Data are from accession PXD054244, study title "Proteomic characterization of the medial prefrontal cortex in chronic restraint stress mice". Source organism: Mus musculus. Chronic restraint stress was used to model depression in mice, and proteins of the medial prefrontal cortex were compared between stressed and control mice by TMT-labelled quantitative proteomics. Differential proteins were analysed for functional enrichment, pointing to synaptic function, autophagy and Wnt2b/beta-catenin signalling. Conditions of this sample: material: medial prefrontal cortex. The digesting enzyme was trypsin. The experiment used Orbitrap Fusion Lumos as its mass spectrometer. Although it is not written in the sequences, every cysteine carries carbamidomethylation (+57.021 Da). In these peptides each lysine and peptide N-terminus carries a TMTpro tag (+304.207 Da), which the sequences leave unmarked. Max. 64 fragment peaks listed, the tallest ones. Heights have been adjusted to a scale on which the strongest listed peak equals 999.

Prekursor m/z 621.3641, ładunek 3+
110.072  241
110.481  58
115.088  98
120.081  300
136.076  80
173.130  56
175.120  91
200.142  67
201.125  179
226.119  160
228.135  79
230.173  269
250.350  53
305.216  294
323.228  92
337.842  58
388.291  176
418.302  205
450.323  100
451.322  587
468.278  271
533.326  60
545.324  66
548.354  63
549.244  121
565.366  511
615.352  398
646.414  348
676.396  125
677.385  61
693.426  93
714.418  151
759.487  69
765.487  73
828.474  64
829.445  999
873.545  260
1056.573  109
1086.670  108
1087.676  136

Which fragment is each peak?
{"imm(F)": 120.081, "imm(Y)": 136.076, "int(IN-CO)": 200.142, "int(IN)": 228.135, "tag ion": 305.216, "y1": 451.322, "b1": 468.278, "y2": 565.366, "b2": 615.352, "y3-NH3": 676.396, "y3": 693.426, "b3": 714.418, "b4": 829.445, "b6": 1056.573}

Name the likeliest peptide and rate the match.
YFVDINIQNK (secure, 99%)

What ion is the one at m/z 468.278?
m/z 468.278 is b1: the first residue (Y), charge 1+.

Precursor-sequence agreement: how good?
Taking 621.3604 as the calculated m/z, the error equals +5.9 ppm.

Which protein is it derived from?
Syntaphilin (Snph, Q80U23), residues 166 to 175 (shared; other genes: 1).

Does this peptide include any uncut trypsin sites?
The peptide contains none.